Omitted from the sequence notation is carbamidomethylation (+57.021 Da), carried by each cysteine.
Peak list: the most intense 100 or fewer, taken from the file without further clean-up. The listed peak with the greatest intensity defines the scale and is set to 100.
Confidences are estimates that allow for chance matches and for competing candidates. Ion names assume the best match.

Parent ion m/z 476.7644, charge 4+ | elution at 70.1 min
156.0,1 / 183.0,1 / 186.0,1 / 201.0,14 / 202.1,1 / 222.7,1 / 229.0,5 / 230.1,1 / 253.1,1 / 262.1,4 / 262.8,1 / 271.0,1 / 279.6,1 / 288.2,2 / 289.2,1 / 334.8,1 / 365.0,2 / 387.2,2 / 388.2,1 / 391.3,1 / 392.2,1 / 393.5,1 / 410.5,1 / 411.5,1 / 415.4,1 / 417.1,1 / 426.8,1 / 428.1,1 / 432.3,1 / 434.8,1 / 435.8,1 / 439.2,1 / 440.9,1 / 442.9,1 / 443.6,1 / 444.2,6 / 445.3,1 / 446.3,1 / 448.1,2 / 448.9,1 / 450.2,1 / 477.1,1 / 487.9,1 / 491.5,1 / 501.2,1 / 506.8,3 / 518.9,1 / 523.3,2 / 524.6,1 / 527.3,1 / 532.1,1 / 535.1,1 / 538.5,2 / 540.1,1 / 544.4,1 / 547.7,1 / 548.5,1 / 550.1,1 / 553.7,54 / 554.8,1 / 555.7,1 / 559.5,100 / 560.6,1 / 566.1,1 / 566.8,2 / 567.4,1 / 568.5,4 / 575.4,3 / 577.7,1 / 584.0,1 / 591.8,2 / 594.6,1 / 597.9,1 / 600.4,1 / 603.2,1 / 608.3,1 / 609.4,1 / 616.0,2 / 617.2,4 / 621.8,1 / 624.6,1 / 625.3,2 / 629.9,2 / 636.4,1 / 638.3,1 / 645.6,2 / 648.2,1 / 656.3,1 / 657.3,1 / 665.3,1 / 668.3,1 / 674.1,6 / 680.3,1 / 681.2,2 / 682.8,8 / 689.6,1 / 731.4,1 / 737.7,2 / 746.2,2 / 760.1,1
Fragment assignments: 387.2: y3 | 444.2: y4 | 575.4: y11++ | 559.5: y16+++ | 229.0: b2 | 674.1: b13++ | 201.0: a2 | 388.2: y3 isotope | 445.3: y4 isotope
Match: DIGKIEVYRSAGGNGVRL
Confidence in the match: 99%
Theoretical neutral mass: 1903.0276 Da | Explained intensity: 46% | Bond coverage: 5 of 17 | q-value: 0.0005 | Taxon: Schizosaccharomyces pombe

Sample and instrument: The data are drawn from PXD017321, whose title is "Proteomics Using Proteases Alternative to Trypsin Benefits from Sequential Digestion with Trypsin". Source organism: Schizosaccharomyces pombe OY26. Experimental condition: strain: oy26; material: whole cell lysate; extract: in-gel digest with AspN. Digestion of the proteins employed Asp-N. Spectra were acquired by CID fragmentation; the instrument was LTQ Orbitrap Elite. Fragment tolerance: 0.5 m/z.